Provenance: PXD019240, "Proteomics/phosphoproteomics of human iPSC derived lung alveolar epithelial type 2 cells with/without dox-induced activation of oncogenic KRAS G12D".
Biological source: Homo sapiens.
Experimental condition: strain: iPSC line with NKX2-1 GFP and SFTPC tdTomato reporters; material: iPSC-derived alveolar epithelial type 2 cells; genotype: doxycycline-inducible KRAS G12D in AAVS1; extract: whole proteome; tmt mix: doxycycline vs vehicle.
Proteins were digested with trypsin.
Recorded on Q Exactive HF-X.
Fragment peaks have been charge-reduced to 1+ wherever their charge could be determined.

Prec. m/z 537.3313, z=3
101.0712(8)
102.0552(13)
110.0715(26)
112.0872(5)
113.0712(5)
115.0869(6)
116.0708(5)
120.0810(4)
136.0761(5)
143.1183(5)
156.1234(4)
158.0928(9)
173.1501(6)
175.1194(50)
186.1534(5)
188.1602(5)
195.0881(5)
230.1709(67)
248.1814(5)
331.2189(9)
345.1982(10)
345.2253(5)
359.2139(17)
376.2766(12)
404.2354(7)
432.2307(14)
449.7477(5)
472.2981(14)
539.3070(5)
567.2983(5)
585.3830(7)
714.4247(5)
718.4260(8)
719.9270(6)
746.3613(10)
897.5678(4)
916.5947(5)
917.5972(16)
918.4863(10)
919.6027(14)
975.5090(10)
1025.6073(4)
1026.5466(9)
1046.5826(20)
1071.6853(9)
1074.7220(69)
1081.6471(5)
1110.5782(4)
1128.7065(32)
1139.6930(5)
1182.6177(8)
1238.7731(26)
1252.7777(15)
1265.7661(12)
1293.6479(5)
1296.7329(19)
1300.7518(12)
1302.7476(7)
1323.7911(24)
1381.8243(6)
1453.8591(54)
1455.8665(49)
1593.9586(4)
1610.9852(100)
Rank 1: [TMT6plex]-ELIEK[TMT6plex]GHGIR - very strong, 99%
Modified residues: a TMT 6/10/11-plex tag on the N-terminus and a TMT 6/10/11-plex tag on K5 | Elemental formula: C66[13C]8H126N18[15N]2O19 | Calculated mass: 1608.9717 Da | Precursor mass error: +0.2 ppm | Explained intensity: 31% | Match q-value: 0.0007 | Organism: Homo sapiens | Observed mass: 1608.972 Da | Order not shown by the fragments: G8-I9
Fragment matches: 230.17 = tag ion, 175.12 = y1, 1128.71 = b6, 110.07 = imm H, 359.21 = b1, 472.30 = b2, 102.06 = imm E, 1265.77 = b7, 1071.69 = b5, 331.22 = a1, 158.09 = y1-NH3, 585.38 = b3, 714.42 = b4, 112.09 = imm R-NH3, 539.31 = y5, 345.23 = y3, 1025.61 = y7